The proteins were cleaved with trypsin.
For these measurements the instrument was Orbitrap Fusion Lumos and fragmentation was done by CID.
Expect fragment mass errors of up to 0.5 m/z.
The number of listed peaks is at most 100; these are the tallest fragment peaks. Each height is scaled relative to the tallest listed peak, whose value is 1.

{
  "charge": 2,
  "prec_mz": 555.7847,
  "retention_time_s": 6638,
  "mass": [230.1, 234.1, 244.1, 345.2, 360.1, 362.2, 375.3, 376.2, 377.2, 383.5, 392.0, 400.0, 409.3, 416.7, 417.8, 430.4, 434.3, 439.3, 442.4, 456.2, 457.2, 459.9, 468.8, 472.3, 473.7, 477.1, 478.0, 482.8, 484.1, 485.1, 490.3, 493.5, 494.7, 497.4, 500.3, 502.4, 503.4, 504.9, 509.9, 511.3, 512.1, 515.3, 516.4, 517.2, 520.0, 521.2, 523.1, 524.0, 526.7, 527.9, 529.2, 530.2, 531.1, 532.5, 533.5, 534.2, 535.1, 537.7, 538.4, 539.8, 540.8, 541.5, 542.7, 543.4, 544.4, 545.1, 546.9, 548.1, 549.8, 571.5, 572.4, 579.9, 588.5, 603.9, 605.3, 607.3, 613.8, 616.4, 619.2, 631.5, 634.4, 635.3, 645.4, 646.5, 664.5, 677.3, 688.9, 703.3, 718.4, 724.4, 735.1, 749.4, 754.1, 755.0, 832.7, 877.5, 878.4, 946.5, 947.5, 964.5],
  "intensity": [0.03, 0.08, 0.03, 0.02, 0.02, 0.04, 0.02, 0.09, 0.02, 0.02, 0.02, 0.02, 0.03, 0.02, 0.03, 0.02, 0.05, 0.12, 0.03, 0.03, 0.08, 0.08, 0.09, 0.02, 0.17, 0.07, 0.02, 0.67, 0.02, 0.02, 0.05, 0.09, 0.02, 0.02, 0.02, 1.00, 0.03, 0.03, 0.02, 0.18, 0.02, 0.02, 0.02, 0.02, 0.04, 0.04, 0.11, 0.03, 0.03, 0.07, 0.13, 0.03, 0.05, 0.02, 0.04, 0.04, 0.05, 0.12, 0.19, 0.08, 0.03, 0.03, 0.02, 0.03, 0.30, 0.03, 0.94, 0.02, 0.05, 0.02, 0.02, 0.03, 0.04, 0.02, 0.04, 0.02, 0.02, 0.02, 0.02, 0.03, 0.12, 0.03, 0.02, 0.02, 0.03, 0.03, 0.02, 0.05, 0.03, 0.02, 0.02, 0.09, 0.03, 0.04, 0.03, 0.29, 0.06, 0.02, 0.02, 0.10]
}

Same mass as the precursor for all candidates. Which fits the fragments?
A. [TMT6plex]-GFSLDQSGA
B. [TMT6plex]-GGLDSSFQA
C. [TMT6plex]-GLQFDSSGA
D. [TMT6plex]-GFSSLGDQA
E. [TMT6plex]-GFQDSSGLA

Choose A, [TMT6plex]-GFSLDQSGA. Count of matched b and y ions: 10 for A, 2 for B, 5 for C, 4 for D and 2 for E.

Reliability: 99%
Annotation: y3 at 234.1, y4-NH3 at 345.2, y4 at 362.2, b2 at 434.3, y5 at 477.1, y5 isotope at 478.0, parent-H2O++ at 546.9, b4-H2O at 616.4, b4 at 634.4, b4 isotope at 635.3, y7 at 677.3, b5 at 749.4, b6 at 877.5, b6 isotope at 878.4, b7-H2O at 946.5, b7 at 964.5